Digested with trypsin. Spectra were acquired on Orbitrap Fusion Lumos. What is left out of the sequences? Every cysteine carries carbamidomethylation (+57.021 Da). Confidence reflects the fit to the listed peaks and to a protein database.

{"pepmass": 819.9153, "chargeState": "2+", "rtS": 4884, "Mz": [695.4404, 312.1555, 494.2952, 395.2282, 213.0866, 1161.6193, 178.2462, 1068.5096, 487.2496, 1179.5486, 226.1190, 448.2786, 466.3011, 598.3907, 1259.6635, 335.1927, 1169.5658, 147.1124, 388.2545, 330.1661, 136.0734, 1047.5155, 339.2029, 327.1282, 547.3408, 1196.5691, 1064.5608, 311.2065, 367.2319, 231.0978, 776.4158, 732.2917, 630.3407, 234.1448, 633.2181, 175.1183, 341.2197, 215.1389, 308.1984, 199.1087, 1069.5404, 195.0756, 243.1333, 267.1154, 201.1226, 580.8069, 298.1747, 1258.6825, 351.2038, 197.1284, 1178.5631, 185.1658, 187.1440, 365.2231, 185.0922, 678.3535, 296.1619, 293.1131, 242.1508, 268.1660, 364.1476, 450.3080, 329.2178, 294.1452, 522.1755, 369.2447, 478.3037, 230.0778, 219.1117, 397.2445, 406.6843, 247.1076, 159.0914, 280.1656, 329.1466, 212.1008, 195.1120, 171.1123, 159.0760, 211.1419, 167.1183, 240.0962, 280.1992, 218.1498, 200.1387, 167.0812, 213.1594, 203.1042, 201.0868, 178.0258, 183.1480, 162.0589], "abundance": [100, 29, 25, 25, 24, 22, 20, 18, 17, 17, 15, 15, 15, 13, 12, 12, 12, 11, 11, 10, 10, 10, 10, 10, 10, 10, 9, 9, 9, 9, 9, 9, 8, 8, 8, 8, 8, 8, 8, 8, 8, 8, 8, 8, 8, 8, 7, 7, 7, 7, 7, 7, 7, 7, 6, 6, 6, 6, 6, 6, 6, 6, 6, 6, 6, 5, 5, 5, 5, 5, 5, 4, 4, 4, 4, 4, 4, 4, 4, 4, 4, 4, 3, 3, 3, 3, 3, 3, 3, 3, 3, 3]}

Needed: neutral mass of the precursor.
1637.816 Da, which is the difference m/z − 1.00728 multiplied by 2.

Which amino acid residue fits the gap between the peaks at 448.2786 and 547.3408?
The gap amounts to 99.0622; the matching residue is valine (V) at residue mass 99.0684.

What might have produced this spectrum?
#1 ETVLQYENDVLTSK: almost certain

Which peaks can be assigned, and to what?
  136.0734 Y immonium
  147.1124 y1+
  203.1042 a2+
  213.0866 b2-H2O+
  231.0978 b2+
  234.1448 y2+
  312.1555 b3-H2O+
  329.1466 int NDV
  330.1661 b3+
  335.1927 y3+
  341.2197 int VLQ
  448.2786 y4+
  547.3408 y5+
  776.4158 y7+
  1068.5096 y9+
  1178.5631 y10-H2O+
  1179.5486 y10-NH3+
  1196.5691 y10+